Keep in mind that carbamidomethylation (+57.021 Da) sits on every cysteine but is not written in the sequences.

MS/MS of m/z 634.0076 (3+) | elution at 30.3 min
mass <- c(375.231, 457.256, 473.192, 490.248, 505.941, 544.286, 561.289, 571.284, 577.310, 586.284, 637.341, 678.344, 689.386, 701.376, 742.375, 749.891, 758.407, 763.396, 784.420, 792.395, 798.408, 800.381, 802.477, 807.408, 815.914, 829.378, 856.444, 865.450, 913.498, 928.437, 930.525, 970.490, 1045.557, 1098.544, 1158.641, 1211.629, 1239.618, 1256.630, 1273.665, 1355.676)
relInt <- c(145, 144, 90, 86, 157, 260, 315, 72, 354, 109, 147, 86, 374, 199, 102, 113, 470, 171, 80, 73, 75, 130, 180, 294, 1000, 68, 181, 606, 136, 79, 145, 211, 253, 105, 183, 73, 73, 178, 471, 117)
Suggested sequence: GLVN(+0.98)NKDLDQLKADVEK
Estimated confidence: 0.90
Competing matches: GLVNN(+0.98)KDLDQLKADVEK 0.05
Modified residues: deamidation on N4
Formula: C81H138N22O30
Theoretical neutral mass: 1898.9949 Da
Precursor error: +3.2 ppm
Explained intensity: 81%
Bonds covered: 13 of 16
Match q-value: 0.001
Observed mass: 1899.001 Da
Stretches of unproven order: G1-L2, V15-K17
Peak annotations, taking the likeliest candidate: 375.231 y_3; 490.248 y_4; 561.289 y_5; 689.386 y_6; 802.477 y_7; 930.525 y_8; 1045.557 y_9; 1158.641 y_10; 1273.665 y_11; 637.341 y_11++; 701.376 y_12++; 758.407 y_13++; 815.914 y_14++; 544.286 y_14+++; 865.450 y_15++; 742.375 b_7; 970.490 b_9; 1098.544 b_10; 1211.629 b_11; 763.396 b_14++; 913.498 y_8-NH3; 457.256 y_8-NH3++; 1256.630 y_11-NH3; 749.891 y_13-NH3++; 807.408 y_14-NH3++; 856.444 y_15-H2O++

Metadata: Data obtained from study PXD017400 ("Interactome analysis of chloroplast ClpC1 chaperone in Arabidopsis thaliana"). The origin of the sample is Arabidopsis thaliana. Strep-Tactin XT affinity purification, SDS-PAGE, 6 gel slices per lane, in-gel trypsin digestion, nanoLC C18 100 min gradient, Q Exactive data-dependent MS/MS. Recorded for this sample: material: rosette leaf, StrepTactin affinity eluate. Digestion protease: trypsin. MS instrument: Q Exactive.